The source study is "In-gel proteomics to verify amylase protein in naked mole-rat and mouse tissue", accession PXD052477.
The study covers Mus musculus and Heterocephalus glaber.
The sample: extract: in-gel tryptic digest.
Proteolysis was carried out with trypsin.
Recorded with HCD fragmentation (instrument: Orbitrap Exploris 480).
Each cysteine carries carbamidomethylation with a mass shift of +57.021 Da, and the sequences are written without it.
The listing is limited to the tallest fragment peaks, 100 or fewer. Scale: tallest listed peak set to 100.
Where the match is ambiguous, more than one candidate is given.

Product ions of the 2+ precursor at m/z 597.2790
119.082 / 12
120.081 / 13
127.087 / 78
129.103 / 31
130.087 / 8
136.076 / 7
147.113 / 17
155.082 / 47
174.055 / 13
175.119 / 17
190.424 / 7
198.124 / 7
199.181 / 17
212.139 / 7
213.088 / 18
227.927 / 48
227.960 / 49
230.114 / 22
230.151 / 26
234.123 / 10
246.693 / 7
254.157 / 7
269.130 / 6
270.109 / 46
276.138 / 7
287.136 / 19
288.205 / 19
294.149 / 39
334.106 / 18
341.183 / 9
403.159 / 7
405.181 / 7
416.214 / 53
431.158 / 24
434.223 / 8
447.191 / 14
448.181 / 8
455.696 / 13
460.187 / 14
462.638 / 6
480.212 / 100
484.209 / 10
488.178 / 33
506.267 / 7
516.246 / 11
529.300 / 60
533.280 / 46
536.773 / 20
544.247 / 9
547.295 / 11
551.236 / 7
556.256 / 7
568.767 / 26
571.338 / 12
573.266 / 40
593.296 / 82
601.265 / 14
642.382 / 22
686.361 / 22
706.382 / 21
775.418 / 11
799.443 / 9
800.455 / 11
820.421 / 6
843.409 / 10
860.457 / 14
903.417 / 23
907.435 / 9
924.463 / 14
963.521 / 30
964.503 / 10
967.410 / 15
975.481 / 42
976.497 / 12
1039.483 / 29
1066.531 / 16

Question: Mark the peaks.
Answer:
480.212 → y4+
593.296 → y5+
127.087 → a2+
529.300 → y5-CH4SO+
416.214 → y4-CH4SO+
155.082 → b2+
270.109 → b3+
975.481 → y8-CH4SO+
573.266 → a5+
294.149 → y2+
488.178 → b4+
129.103 → y1-H2O+
1039.483 → y8+
230.151 → y2-CH4SO+
568.767 → y9++
431.158 → internal-PDW[Dioxidation]
642.382 → y6-CH4SO+
706.382 → y6+
536.773 → y9-CH4SO++
334.106 → internal-GEM[Oxidation]
147.113 → y1+
460.187 → a4+
447.191 → internal-DW[Dioxidation]I
860.457 → y7-CH4SO+
601.265 → b5+
924.463 → y7+
907.435 → y7-NH3+
130.087 → y1-NH3+
405.181 → y3-H2O+
276.138 → y2-H2O+

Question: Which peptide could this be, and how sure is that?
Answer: GPDW[Dioxidation]ILGEM[Oxidation]K
Probability: 90%

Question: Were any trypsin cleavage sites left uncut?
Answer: Missed sites: 0.

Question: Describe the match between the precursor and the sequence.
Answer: The theoretical value, m/z 597.2790, yields a relative error of 0.0 ppm.

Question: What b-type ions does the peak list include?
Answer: b2, b3, b4 and b5.